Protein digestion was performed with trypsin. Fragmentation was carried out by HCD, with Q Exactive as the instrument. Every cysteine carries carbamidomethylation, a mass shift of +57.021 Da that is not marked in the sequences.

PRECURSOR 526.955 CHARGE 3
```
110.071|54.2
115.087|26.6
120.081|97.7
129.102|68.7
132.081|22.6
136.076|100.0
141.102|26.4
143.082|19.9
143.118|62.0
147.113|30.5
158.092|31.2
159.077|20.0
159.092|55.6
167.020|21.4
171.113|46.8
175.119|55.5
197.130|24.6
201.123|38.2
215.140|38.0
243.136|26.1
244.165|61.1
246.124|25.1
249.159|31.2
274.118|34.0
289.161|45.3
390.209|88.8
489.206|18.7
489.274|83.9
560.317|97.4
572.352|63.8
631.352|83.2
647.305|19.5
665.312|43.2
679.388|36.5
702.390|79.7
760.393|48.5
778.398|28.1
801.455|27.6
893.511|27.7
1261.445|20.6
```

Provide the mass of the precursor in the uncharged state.
Neutral mass = 3 × (m/z − 1.00728) = 1577.843 Da.

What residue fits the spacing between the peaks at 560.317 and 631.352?
The difference is 71.035, which corresponds to alanine (A), residue mass 71.037.

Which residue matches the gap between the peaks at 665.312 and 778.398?
Subtraction gives 113.086, which matches the residue mass of leucine or isoleucine (L/I) (113.084).

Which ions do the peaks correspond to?
136.076 Imm-Y, 560.317 y6, 390.209 y4, 489.274 y5, 631.352 y7, 702.390 y8, 143.118 internal-VA-CO, 175.119 y1, 760.393 b7-H2O, 171.113 internal-VA, 289.161 y3, 665.312 b6, 201.123 internal-VT, 215.140 a2, 158.092 y1-NH3, 778.398 b7, 801.455 y9, 115.087 internal-AA-CO, 243.136 b2, 159.077 internal-TG, 143.082 internal-AA, 647.305 b6-H2O

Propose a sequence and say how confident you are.
IETGTYLVAAAVTGGR
Chance of being right: 0.99

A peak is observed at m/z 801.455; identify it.
m/z 801.455 is y9: the last 9 residues (VAAAVTGGR), charge 1+.

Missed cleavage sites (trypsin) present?
No missed cleavages.

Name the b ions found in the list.
b2, b6 and b7.

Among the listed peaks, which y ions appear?
y1, y3, y4, y5, y6, y7, y8 and y9.